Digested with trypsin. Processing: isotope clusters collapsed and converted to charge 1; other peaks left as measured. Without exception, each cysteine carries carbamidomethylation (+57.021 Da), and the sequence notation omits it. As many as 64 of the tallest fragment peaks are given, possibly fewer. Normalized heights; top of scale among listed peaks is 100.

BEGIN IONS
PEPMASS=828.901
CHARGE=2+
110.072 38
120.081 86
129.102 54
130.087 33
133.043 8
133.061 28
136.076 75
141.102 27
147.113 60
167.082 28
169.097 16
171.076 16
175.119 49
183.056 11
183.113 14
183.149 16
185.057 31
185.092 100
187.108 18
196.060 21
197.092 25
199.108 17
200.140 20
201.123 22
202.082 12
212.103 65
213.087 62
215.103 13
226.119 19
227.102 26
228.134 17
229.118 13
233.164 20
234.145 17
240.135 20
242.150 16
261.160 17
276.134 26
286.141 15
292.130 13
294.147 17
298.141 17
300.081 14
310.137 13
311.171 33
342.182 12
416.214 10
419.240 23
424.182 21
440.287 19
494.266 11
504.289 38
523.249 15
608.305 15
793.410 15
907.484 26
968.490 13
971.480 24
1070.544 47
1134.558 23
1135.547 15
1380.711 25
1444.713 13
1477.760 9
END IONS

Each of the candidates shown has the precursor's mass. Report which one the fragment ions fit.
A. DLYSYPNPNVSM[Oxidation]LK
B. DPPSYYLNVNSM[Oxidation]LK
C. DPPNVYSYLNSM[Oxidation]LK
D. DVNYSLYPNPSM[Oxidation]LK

C fits best. Match counts for b and y ions: 3 for A, 6 for B, 10 for C and 3 for D.

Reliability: secure
What each peak is:
147.113 → y1 +K
494.266 → y4 +SM[Oxidation]L
608.305 → y5 +N
971.480 → y8 +SYL
1134.558 → y9 +Y
1444.713 → y12 +PNV
213.087 → b2 +DP
310.137 → b3 +P
424.182 → b4 +N
523.249 → b5 +V
129.102 → y1-18
130.087 → y1-17
907.484 → y8-64
1070.544 → y9-64
1380.711 → y12-64
1477.760 → y13-64
292.130 → b3-18
185.092 → a2
311.171 → int PNV
136.076 → immonium Y